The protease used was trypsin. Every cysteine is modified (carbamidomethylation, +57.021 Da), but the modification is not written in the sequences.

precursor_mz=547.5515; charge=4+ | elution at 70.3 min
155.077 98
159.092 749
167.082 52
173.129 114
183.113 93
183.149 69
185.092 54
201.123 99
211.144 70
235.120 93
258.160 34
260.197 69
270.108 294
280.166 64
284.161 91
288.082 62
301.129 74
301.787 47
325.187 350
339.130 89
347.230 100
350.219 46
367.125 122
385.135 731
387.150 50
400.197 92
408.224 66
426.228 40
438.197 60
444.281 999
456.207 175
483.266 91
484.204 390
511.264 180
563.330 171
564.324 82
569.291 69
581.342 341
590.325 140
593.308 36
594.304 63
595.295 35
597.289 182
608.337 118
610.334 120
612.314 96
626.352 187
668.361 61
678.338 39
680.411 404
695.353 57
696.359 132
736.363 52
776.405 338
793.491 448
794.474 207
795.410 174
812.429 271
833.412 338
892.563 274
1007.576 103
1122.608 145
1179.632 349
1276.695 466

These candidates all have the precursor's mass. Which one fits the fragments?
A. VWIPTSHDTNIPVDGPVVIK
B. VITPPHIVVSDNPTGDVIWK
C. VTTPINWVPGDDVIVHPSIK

Answer: C
The number of matched b and y ions is 1 for A, 0 for B and 16 for C.

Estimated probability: 99%
Fragment matches: immonium W (159.092), internal PS-H2O (167.082), a2 (173.129), b2-H2O (183.113), internal PI-CO (183.149), internal PS (185.092), b2 (201.123), internal PI (211.144), internal HP (235.120), y2 (260.197), internal PGD (270.108), b3-H2O (284.161), internal GDD (288.082), internal NW (301.129), internal PIN (325.187), y3 (347.230), internal IVH (350.219), internal PGDD (385.135), internal GDDV (387.150), internal NWV (400.197), y12³⁺ (426.228), y4 (444.281), internal PGDDV (484.204), internal PINW (511.264), y5-H2O (563.330), y5-NH3 (564.324), y5 (581.342), y11²⁺ (590.325), internal PGDDVI (597.289), b6-H2O (608.337), internal PINWV (610.334), b6 (626.352), y6 (680.411), y7 (793.491), b7-NH3 (795.410), b7 (812.429), y8 (892.563), y9 (1007.576), y10 (1122.608), y11 (1179.632), y12 (1276.695)